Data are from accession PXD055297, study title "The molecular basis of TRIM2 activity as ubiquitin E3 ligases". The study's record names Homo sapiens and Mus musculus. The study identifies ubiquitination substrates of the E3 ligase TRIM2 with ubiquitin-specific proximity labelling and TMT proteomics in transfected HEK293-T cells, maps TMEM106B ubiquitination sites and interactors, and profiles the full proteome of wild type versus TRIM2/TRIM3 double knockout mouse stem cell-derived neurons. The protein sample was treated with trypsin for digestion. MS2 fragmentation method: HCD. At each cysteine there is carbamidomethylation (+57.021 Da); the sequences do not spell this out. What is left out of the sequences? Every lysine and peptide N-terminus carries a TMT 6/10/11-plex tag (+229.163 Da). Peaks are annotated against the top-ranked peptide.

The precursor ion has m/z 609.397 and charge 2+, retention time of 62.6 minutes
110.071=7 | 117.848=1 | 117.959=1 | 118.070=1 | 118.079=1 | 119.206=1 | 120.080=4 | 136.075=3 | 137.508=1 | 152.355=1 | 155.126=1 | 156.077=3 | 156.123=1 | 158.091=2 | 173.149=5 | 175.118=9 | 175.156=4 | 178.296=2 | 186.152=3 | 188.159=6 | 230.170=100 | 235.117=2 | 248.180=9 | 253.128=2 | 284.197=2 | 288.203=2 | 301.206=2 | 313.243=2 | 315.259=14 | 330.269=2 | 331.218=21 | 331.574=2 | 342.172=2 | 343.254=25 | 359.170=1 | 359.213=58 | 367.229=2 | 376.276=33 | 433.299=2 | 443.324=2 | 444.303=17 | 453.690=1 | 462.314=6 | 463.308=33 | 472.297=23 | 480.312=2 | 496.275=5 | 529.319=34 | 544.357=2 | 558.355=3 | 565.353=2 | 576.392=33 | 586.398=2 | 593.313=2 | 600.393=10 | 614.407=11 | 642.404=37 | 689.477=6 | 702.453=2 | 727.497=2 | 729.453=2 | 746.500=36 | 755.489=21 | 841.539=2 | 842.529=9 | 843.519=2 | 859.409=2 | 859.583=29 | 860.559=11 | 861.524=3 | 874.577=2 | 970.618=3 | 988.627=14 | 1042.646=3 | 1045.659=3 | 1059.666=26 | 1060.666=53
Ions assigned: 376.276 y_1, 463.308 y_2, 576.392 y_3, 689.477 y_4, 746.500 y_5, 859.583 y_6, 359.213 b_1, 472.297 b_2, 529.319 b_3, 642.404 b_4, 755.489 b_5, 331.218 a_1, 444.303 a_2, 614.407 a_4, 727.497 a_5, 600.393 parent-H2O²⁺, 284.197 int LGI, 230.170 whole tag
Rank 1: ELGILSK
P(correct): 99%
Other candidates: none close
PTMs: only the fixed ones
Formula: C50[13C]8H102N10[15N]2O15
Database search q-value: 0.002
Measured neutral mass: 1216.779 Da